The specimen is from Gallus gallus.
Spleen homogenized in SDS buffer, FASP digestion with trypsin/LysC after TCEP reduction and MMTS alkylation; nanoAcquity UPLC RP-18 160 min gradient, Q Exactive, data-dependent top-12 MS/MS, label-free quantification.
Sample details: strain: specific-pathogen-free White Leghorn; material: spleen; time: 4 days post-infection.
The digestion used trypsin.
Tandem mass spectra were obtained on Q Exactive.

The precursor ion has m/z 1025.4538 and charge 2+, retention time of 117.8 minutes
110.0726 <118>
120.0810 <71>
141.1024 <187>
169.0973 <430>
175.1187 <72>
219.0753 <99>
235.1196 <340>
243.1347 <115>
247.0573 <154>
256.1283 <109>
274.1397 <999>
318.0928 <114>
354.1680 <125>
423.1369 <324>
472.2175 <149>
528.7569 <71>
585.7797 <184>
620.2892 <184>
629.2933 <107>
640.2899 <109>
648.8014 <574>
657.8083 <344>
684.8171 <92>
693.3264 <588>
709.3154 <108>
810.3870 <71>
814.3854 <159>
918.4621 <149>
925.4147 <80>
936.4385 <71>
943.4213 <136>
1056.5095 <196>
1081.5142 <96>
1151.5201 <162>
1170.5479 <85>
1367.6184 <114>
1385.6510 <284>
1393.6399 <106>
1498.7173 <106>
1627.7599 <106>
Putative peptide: HPHDIIDDINSGAIEC(mmts)PAS (firm, 99%)
Mods: methylthio (MMTS) blocking on C16
Monoisotopic mass: 2048.8932 Da
Matched intensity: 85%
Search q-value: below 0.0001
Protein match: Large ribosomal subunit protein uL11 (RPL12, E1BTG1)
Location: 147-165
Peaks accounted for:
274.1397 y3 +PAS
423.1369 y4 +C(mmts)
235.1196 b2 +HP
943.4213 b8
1056.5095 b9 +I
528.7569 b9^2
1170.5479 b10 +N
585.7797 b10^2
629.2933 b11^2 +S
657.8083 b12^2 +G
1385.6510 b13 +A
693.3264 b13^2
1498.7173 b14 +I
1627.7599 b15 +E
814.3854 b15^2
256.1283 y3-18
354.1680 b3-18
810.3870 b7-18
925.4147 b8-18
620.2892 b11-18^2
648.8014 b12-18^2
1367.6184 b13-18
684.8171 b13-17^2
141.1024 int PA-28
169.0973 int PA
243.1347 int IE
247.0573 int C(mmts)P
318.0928 int C(mmts)PA
110.0726 Imm-H